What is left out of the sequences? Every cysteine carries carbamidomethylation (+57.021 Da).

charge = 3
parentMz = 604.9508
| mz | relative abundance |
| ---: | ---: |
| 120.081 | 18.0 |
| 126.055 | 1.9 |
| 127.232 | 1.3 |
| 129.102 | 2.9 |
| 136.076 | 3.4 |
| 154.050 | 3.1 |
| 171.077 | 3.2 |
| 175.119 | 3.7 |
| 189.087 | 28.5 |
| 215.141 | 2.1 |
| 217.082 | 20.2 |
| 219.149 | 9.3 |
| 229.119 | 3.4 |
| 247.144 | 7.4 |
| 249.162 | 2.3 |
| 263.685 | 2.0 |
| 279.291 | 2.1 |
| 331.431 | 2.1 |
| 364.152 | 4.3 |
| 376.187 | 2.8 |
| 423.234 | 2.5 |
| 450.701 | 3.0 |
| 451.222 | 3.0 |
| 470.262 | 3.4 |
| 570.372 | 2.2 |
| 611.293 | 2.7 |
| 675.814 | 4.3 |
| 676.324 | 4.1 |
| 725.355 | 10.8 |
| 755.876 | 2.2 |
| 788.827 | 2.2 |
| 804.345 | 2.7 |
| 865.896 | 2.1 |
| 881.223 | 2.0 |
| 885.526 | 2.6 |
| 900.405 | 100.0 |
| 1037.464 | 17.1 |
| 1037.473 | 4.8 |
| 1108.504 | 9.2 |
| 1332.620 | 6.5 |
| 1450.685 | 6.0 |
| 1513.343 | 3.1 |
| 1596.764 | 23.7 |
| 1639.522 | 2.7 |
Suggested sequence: SEFVELAHPASYFCR [very strong]
PTMs: only the fixed ones; Chemical formula: C82H117N21O24S; Monoisotopic mass: 1811.8301 Da; Precursor error: +0.3 ppm; Cleavages seen: 8 of 14; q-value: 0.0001; Residues the ladder does not order: S1-E2, P9-C14
Fragment assignments: 120.08 is F immonium, 136.08 is Y immonium, 175.12 is y1, 189.09 is a2, 217.08 is b2, 219.15 is internal-FV-CO, 229.12 is internal-VE, 247.14 is internal-FV, 364.15 is b3, 376.19 is internal-EFV, 450.70 is y7^2+, 611.29 is y10^2+, 675.81 is y11^2+, 725.36 is y12^2+, 900.41 is y7, 1037.46 is y8, 1108.50 is y9, 1332.62 is y11-H2O, 1596.76 is y13

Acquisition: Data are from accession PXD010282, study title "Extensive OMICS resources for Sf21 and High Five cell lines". Species listed for the study: Spodoptera frugiperda and Trichoplusia ni. Sample details: strain: High Five; material: cells; extract: tryptic peptides, high pH reversed-phase prefractionated; method: MaxQuant Andromeda peak list, HCD FTMS. The digestion used trypsin. Multiply charged fragments may be listed at their singly charged m/z, since the data were charge-deconvoluted.